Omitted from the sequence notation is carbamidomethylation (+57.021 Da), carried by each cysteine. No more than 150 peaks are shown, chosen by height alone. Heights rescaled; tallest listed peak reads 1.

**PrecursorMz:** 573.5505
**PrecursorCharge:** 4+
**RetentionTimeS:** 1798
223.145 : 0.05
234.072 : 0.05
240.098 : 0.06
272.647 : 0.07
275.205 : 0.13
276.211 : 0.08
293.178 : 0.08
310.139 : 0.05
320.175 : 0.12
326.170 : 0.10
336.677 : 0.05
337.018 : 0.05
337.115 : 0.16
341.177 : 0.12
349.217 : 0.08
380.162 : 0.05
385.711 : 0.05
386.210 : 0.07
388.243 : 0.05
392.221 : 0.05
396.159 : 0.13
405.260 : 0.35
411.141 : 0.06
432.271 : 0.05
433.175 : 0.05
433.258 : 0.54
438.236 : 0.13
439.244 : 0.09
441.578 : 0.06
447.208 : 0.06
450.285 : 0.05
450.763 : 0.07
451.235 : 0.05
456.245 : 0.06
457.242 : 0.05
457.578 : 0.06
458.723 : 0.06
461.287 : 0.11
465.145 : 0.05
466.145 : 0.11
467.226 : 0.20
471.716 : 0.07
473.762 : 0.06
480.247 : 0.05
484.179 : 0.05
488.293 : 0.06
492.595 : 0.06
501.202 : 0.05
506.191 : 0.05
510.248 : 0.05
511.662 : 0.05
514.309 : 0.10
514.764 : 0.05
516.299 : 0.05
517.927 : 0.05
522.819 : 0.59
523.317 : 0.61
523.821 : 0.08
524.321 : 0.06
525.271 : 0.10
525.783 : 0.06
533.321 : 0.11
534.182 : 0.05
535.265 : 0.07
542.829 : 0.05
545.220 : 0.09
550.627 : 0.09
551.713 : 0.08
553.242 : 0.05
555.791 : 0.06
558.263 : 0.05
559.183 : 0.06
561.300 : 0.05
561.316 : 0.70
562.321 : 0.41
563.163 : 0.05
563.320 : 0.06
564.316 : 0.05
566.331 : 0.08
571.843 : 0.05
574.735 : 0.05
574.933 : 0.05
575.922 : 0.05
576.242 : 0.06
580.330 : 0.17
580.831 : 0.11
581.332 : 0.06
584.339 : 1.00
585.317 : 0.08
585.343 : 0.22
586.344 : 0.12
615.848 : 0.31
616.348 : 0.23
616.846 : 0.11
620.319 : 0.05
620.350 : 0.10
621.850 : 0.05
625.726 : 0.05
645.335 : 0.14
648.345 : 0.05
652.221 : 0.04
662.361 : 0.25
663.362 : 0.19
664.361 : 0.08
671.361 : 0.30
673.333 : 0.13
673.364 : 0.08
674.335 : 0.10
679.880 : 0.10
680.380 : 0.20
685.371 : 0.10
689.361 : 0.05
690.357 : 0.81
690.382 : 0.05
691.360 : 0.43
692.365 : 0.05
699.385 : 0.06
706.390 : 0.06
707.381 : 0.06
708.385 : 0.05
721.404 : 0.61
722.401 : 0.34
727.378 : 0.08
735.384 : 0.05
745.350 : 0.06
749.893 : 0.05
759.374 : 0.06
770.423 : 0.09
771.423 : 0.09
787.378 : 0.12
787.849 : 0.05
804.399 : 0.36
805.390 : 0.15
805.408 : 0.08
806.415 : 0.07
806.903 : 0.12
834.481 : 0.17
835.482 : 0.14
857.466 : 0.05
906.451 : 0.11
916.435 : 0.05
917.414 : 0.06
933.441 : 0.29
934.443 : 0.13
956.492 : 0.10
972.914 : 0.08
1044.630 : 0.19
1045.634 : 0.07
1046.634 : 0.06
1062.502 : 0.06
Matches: {"RYIQENEQADPLIHPPDKK": "almost certain"}
Monoisotopic mass: 2290.1706 Da | Backbone bonds with an ion: 13 of 18 | Order not fixed by the main ion series: R1-Y2, P11-L12, P15-D17
Matched peaks: b4-NH3^2+ 272.647, y2 275.205, internal-PPD 310.139, b2 320.175, internal-DPL 326.170, b5-H2O^2+ 336.677, a3 405.260, b3 433.258, internal-PPDK 438.236, internal-PLIH 461.287, b7^2+ 467.226, y9-NH3^2+ 514.309, y9^2+ 522.819, y9^2+ isotope 523.317, y9^2+ 2nd isotope 523.821, y9^2+ 3rd isotope 524.321, a4 533.321, b9-NH3^2+ 558.263, b4 561.316, b4 isotope 562.321, b4 2nd isotope 563.320, y5-H2O 566.331, y10^2+ 580.330, y10^2+ isotope 580.831, y10^2+ 2nd isotope 581.332, y5 584.339, y5 isotope 585.343, y5 2nd isotope 586.344, y11^2+ 615.848, y11^2+ isotope 616.348, y11^2+ 2nd isotope 616.846, y16^3+ 620.319, a5 662.361, a5 isotope 663.362, a5 2nd isotope 664.361, y12-NH3^2+ 671.361, b5-NH3 673.333, b5-NH3 isotope 674.335, y12^2+ 679.880, b5 690.357, b5 isotope 691.360, b5 2nd isotope 692.365, y6 721.404, y6 isotope 722.401, y13-H2O^2+ 735.384, b6-NH3 787.378, b6 804.399, b6 isotope 805.408, b6 2nd isotope 806.415, y7 834.481, y7 isotope 835.482, b7-NH3 916.435, b7 933.441, b7 isotope 934.443, y9 1044.630, y9 isotope 1045.634, y9 2nd isotope 1046.634

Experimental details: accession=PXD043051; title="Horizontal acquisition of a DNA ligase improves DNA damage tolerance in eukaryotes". Organism: Adineta vaga. Conditions of this sample: material: whole animal soluble protein extract. Enzyme used for proteolysis: trypsin. The experiment used timsTOF Pro as its mass spectrometer.